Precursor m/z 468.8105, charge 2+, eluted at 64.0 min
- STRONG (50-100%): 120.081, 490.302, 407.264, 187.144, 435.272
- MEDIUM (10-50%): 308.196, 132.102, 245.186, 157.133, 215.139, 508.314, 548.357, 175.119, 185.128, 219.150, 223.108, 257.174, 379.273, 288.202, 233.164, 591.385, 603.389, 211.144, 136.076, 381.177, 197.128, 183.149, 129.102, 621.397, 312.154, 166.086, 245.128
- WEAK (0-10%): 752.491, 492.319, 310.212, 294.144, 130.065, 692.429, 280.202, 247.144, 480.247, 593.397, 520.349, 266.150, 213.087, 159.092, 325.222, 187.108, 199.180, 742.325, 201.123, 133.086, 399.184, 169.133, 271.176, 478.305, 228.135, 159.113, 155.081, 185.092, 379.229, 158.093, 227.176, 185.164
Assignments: 132.102: y1, 245.186: y2, 752.491: y7, 185.128: b2, 379.229: b4, 492.319: b5, 591.385: b6, 692.429: b7, 227.176: y2-H2O, 157.133: a2
Best candidate: LAPPLVTLL
Certainty: 0.99
Modifications: none
Formula: C46H81N9O11
Explained intensity: 17%
Bond coverage: 6 of 8
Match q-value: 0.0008
Specificity: one end was not made by the enzyme

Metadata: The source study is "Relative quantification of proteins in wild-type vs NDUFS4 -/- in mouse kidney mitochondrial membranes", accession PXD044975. Sampled organism(s): Mus musculus. The sample: material: kidney mitochondrial membranes; genotype: Ndufs4 knockout (-/-); health: Leigh syndrome model; time: age 4-5 weeks. The proteins underwent trypsin digestion. Instrument: Q Exactive HF, HCD.